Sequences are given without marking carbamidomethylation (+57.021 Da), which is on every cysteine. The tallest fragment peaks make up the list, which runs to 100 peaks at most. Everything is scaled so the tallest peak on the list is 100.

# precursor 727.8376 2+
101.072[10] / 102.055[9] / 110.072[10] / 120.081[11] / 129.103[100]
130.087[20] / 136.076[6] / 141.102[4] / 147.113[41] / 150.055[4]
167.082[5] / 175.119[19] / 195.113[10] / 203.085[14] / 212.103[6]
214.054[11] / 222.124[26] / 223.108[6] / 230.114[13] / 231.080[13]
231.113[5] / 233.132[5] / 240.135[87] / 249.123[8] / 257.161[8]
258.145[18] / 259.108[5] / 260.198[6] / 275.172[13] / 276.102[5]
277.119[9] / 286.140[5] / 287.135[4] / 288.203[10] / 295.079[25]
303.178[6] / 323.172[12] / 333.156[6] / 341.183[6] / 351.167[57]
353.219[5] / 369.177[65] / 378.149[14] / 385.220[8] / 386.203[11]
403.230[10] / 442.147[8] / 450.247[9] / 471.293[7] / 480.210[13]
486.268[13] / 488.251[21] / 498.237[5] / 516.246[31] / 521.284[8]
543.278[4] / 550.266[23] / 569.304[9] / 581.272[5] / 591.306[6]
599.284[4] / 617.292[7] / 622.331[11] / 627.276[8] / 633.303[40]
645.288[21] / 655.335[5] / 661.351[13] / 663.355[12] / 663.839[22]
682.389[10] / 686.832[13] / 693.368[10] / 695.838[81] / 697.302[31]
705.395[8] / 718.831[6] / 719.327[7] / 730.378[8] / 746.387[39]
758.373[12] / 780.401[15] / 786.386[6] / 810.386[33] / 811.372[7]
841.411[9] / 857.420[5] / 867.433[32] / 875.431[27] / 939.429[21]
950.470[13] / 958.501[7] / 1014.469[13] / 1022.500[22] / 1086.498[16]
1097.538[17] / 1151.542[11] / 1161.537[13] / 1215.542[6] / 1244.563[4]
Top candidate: [Gln->pyro-Glu]-QKEFELM[Oxidation]M[Oxidation]QQK (secure, 99%)
Modifications: cyclisation to pyroglutamate on the N-terminus, oxidation on M7 and oxidation on M8; Share of listed intensity explained: 65%; Bonds covered: 9 of 10; Organism: Mus musculus
Explained peaks: 101.07 [imm(Q)], 102.06 [imm(E)], 120.08 [imm(F)], 129.10 [y1-H2O], 130.09 [y1-NH3], 147.11 [y1], 222.12 [b2-H2O], 223.11 [b2-NH3], 240.14 [b2], 257.16 [y2-H2O], 258.15 [y2-NH3], 275.17 [y2], 341.18 [a3], 351.17 [b3-H2O], 369.18 [b3], 385.22 [y3-H2O], 386.20 [y3-NH3], 403.23 [y3], 486.27 [y4-CH4SO], 488.25 [a4], 498.24 [b4-H2O], 516.25 [b4], 550.27 [y4], 617.29 [a5], 627.28 [b5-H2O], 633.30 [y5-CH4SO], 645.29 [b5], 695.84 [p-CH4SO^2], 697.30 [y5], 718.83 [p-H2O^2], 719.33 [p-NH3^2], 730.38 [a6], 746.39 [y6-CH4SO], 758.37 [b6], 810.39 [y6], 841.41 [b7-CH4SO], 875.43 [y7-CH4SO], 939.43 [y7], 1022.50 [y8-CH4SO], 1086.50 [y8], 1151.54 [y9-CH4SO], 1215.54 [y9], 1244.56 [b10-CH4SO]

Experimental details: The sample originates from Mus musculus. Sample details: strain: T. gondii ME49 expressing GFP and luciferase; material: bone marrow-derived dendritic cells; treatment: Toxoplasma gondii infection; time: 2 h post-infection. For digestion, trypsin was used. Instrument: Q Exactive HF; fragmentation: HCD.